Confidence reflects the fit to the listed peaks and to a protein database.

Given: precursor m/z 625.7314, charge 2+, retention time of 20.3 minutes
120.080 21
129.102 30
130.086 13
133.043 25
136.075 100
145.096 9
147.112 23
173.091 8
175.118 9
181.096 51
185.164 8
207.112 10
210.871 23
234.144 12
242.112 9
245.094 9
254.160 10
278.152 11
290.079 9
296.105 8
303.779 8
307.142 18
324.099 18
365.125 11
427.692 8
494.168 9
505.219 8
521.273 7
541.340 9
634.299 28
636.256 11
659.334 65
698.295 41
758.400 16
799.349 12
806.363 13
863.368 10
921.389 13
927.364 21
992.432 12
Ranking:
#1 YC[Carbamidomethyl]NDPM[Oxidation]FC[Carbamidomethyl]K, probability 80%
#2 YC[Carbamidomethyl]NDP[Oxidation]MFC[Carbamidomethyl]K, probability 20%
Same sequence; the site is what is uncertain.
Peak labels (best match): 147.112 -> y(1)+, 307.142 -> y(2)+, 698.295 -> y(5)+, 927.364 -> y(7)+, 324.099 -> b(2)+, 129.102 -> y(1)-H2O+, 130.086 -> y(1)-NH3+, 634.299 -> y(5)-CH4SO+, 863.368 -> y(7)-CH4SO+, 296.105 -> a(2)+, 120.080 -> immonium F, 133.043 -> immonium C(cam), 136.075 -> immonium Y

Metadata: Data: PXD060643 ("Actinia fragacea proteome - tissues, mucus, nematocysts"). Sample species: Actinia fragacea. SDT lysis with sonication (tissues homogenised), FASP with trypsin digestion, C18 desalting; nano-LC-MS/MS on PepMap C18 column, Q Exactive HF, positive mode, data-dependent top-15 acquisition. Protease for the digest: trypsin. Instrument: Q Exactive HF; fragmentation: HCD.